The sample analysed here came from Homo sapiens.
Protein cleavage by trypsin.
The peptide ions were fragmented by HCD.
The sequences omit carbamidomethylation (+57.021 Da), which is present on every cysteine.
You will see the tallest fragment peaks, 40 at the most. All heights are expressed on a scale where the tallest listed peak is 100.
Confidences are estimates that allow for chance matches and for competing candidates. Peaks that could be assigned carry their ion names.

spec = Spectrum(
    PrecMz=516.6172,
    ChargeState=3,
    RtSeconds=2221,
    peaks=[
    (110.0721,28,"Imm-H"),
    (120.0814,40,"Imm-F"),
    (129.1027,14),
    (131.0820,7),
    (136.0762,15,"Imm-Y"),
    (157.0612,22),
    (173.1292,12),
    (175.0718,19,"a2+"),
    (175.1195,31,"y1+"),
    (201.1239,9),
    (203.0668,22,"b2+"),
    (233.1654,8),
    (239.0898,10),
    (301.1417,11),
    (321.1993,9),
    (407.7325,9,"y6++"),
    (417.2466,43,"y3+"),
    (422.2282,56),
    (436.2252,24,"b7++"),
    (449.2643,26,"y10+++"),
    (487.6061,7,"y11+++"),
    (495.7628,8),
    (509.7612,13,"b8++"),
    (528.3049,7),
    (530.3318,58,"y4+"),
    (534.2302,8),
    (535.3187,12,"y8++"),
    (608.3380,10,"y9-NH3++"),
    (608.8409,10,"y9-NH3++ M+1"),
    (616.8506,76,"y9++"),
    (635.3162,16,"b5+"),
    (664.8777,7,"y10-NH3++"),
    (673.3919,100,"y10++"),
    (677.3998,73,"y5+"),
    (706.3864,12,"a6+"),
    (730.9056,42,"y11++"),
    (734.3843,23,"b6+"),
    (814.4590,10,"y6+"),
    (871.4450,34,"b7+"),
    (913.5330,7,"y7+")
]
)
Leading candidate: SDLYRVHFLLER
ID confidence: almost certain
Modifications: none
Molecular formula: C71H110N20O19
Calculated mass: 1546.8256 Da
Precursor mass error: +2.7 ppm
Intensity explained: 81%
Protein: Transforming growth factor-beta receptor-associated protein 1 (TGFBRAP1, Q8WUH2)
Protein's organism: Homo sapiens
Measured neutral mass: 1546.830 Da
Residues the ladder does not order: L10-E11